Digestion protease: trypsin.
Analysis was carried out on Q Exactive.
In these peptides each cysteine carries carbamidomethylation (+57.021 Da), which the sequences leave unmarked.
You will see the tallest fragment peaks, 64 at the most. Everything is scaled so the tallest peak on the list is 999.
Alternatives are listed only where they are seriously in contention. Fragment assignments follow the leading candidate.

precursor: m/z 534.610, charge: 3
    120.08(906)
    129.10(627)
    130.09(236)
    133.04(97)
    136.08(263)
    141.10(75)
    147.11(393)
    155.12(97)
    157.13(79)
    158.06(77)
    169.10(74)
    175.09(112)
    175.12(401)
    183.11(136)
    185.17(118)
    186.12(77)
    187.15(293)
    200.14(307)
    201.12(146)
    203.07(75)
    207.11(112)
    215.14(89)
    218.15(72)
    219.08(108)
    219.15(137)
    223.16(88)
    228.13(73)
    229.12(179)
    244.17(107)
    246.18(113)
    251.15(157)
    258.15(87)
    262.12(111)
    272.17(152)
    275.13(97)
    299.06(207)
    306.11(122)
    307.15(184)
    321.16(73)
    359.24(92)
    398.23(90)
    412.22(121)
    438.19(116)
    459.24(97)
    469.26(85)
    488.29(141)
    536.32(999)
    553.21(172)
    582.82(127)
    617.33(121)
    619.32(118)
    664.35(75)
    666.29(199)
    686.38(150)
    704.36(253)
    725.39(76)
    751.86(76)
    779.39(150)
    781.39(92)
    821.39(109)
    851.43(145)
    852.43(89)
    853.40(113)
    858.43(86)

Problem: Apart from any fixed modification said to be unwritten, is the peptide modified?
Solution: No modification to report.

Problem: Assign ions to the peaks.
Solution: 147.11 y1 | 307.15 y2 | 438.19 y3 | 553.21 y4 | 666.29 y5 | 779.39 y6 | 619.32 y10++ | 228.13 b2 | 686.38 b6 | 412.22 b7++ | 582.82 b10++ | 129.10 y1-H2O | 130.09 y1-NH3 | 200.14 a2 | 133.04 imm(C(cam))

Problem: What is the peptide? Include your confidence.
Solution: NIHHLAHLIDMCK [high, 99%]